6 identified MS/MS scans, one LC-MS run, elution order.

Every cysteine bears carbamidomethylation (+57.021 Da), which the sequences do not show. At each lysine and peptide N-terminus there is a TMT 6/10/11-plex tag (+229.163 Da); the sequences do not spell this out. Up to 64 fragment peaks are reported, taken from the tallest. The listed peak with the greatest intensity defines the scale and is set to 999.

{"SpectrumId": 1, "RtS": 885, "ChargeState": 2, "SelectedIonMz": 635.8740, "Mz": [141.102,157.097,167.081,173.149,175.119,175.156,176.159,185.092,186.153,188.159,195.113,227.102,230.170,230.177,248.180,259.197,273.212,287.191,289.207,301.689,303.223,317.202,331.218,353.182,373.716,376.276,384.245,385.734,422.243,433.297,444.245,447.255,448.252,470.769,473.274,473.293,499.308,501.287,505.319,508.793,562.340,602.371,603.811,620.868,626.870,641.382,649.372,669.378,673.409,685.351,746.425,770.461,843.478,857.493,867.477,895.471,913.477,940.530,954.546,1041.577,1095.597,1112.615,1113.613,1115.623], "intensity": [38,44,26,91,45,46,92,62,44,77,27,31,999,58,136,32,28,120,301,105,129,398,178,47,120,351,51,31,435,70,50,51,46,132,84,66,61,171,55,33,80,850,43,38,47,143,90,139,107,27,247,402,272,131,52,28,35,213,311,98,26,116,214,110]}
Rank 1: SPSPAPEK, probability 99%
Peaks accounted for:
* 230.170 = tag ion
* 289.207 = a1
* 317.202 = b1
* 353.182 = int. PSPA
* 376.276 = y1
* 385.734 = y5^2
* 473.293 = a3
* 501.287 = b3
* 505.319 = y2
* 602.371 = y3
* 626.870 = parent-18^2
* 641.382 = a5
* 669.378 = b5
* 673.409 = y4
* 770.461 = y5
* 857.493 = y6
* 867.477 = a7
* 895.471 = b7
* 954.546 = y7

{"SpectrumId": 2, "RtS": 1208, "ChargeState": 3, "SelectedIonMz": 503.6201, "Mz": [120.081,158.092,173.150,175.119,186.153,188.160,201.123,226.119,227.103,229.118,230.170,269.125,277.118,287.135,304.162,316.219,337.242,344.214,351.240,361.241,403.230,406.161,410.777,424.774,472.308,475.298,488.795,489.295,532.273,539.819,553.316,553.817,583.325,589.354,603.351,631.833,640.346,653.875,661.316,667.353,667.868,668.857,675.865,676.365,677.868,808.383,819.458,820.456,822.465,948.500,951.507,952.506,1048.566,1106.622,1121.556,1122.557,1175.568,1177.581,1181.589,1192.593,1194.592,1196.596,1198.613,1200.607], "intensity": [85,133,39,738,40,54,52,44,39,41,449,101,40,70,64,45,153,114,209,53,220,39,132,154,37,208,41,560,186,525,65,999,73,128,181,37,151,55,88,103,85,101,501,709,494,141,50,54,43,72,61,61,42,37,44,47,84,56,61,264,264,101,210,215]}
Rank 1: NKFEEVER, probability 99%
Peaks accounted for:
* 120.081 = immonium F
* 158.092 = y1-17
* 175.119 = y1
* 201.123 = int. EV-28
* 229.118 = int. EV
* 230.170 = tag ion
* 277.118 = int. FE
* 287.135 = y2-17
* 304.162 = y2
* 316.219 = a1
* 344.214 = b1
* 351.240 = b2^2
* 403.230 = y3
* 406.161 = int. FEE
* 424.774 = b3^2
* 489.295 = b4^2
* 532.273 = y4
* 553.817 = b5^2
* 583.325 = y7^2
* 603.351 = b6^2
* 661.316 = y5
* 667.868 = b7^2
* 808.383 = y6
* 1106.622 = b5

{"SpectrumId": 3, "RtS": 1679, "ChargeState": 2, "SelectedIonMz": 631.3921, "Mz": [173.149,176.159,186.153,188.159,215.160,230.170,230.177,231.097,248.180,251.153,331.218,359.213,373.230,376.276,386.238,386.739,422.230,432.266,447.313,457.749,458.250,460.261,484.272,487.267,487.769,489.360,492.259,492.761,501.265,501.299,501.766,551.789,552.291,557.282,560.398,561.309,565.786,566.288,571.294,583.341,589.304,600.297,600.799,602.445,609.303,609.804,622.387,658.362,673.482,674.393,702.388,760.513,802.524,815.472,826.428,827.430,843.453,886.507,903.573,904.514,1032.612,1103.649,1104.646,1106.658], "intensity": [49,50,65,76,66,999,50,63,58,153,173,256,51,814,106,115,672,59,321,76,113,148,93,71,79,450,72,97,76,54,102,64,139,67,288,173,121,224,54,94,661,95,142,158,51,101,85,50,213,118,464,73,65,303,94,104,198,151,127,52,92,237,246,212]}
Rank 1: ETEILAK, probability 99%
Peaks accounted for:
* 230.170 = tag ion
* 331.218 = a1
* 359.213 = b1
* 376.276 = y1
* 432.266 = a2
* 447.313 = y2
* 460.261 = b2
* 560.398 = y3
* 561.309 = a3
* 571.294 = b3-18
* 589.304 = b3
* 622.387 = parent-18^2
* 673.482 = y4
* 674.393 = a4
* 702.388 = b4
* 802.524 = y5
* 815.472 = b5
* 886.507 = b6
* 903.573 = y6

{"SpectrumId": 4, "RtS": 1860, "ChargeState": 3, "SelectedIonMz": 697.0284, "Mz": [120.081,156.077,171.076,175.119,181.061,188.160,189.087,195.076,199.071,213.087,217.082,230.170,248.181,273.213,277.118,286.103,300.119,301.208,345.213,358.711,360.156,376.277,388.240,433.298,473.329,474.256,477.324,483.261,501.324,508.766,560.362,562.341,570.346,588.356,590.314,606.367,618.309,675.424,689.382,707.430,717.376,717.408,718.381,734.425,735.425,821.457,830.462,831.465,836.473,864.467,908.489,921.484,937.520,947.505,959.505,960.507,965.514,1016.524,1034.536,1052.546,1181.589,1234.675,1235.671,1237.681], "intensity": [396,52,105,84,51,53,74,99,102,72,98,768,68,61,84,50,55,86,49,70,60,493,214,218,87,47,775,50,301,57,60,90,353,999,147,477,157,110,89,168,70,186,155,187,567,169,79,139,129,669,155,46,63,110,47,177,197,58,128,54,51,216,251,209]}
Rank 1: ASLSFETSESSQETK, probability 99%
Peaks accounted for:
* 120.081 = immonium F
* 171.076 = int. TS-18
* 189.087 = int. TS
* 199.071 = int. SE-18
* 217.082 = int. SE
* 230.170 = tag ion
* 273.213 = a1
* 277.118 = int. FE
* 301.208 = b1
* 358.711 = y4-18^2
* 376.277 = y1
* 388.240 = b2
* 473.329 = a3
* 477.324 = y2
* 501.324 = b3
* 560.362 = a4
* 570.346 = b4-18
* 588.356 = b4
* 606.367 = y3
* 707.430 = a5
* 717.408 = b5-18
* 734.425 = y4
* 735.425 = b5
* 821.457 = y5
* 836.473 = a6
* 864.467 = b6
* 908.489 = y6
* 937.520 = a7
* 947.505 = b7-18
* 965.514 = b7
* 1034.536 = b8-18
* 1052.546 = b8
* 1181.589 = b9

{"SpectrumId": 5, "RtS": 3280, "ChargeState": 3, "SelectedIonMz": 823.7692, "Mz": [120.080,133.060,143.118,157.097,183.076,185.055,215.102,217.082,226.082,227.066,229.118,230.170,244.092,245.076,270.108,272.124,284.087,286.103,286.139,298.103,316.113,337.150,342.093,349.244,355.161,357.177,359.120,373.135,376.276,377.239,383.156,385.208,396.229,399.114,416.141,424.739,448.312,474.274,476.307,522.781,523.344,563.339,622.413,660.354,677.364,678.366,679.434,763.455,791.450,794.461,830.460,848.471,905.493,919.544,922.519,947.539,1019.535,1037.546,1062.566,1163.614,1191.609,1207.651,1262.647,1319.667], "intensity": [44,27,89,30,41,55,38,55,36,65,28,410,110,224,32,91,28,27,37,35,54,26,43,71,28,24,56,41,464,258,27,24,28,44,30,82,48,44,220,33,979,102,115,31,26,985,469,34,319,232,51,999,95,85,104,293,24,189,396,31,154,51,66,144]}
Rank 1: FVSDLGVDEAGIDQDGVFK, probability 99%
Peaks accounted for:
* 120.080 = immonium F
* 157.097 = int. GV
* 215.102 = int. VD
* 217.082 = int. DE-28
* 227.066 = int. DE-18
* 229.118 = int. DL
* 230.170 = tag ion
* 244.092 = int. DQ
* 245.076 = int. DE
* 272.124 = int. GVD
* 286.139 = int. DLG
* 298.103 = int. DEA-18
* 316.113 = int. DEA
* 349.244 = a1
* 357.177 = int. IDQ
* 359.120 = int. DQD
* 373.135 = int. DEAG
* 376.276 = y1
* 377.239 = b1
* 385.208 = int. DLGV
* 416.141 = int. DQDG
* 448.312 = a2
* 476.307 = b2
* 523.344 = y2
* 563.339 = b3
* 622.413 = y3
* 660.354 = b4-18
* 678.366 = b4
* 679.434 = y4
* 763.455 = a5
* 791.450 = b5
* 794.461 = y5
* 830.460 = b6-18
* 848.471 = b6
* 905.493 = y6-17
* 919.544 = a7
* 922.519 = y6
* 947.539 = b7
* 1019.535 = y7-18
* 1037.546 = y7
* 1062.566 = b8
* 1163.614 = a9
* 1191.609 = b9
* 1207.651 = y9
* 1262.647 = b10
* 1319.667 = b11

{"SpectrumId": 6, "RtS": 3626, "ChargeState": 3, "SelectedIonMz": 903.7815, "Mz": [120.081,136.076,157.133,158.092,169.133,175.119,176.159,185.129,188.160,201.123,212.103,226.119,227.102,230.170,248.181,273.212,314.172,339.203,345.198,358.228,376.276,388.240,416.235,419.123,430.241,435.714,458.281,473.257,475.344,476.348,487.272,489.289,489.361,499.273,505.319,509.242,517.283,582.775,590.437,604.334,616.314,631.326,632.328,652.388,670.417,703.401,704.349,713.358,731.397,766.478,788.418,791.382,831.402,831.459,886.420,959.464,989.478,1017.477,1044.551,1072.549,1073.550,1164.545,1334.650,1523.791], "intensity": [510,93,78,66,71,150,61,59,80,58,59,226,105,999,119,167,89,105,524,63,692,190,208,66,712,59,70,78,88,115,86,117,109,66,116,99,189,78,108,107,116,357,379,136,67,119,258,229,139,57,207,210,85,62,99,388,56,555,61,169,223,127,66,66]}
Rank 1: EVMDSPEFVAIVAYTDPADPSAR, probability 90%
Peaks accounted for:
* 120.081 = immonium F
* 136.076 = immonium Y
* 158.092 = y1-17
* 175.119 = y1
* 230.170 = tag ion
* 430.241 = y4
* 458.281 = b2
* 704.349 = b4
* 713.358 = y7
* 791.382 = b5
* 989.478 = a7
* 1017.477 = b7
* 1164.545 = b8
* 1334.650 = b10
Probably mixed in: QEESQAGIIPQLCEELFEK, 3+, precursor 902.81. Ions: y1 376.276, b2 487.272, y2 505.319, b3 616.314, y3 652.388, b5 831.402, b7 959.464, b8 1072.549

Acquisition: Sample source (organism): Rattus norvegicus. Sample details: material: whole brain. The proteins underwent trypsin digestion. Fragmentation was carried out by HCD, with Orbitrap Fusion as the instrument.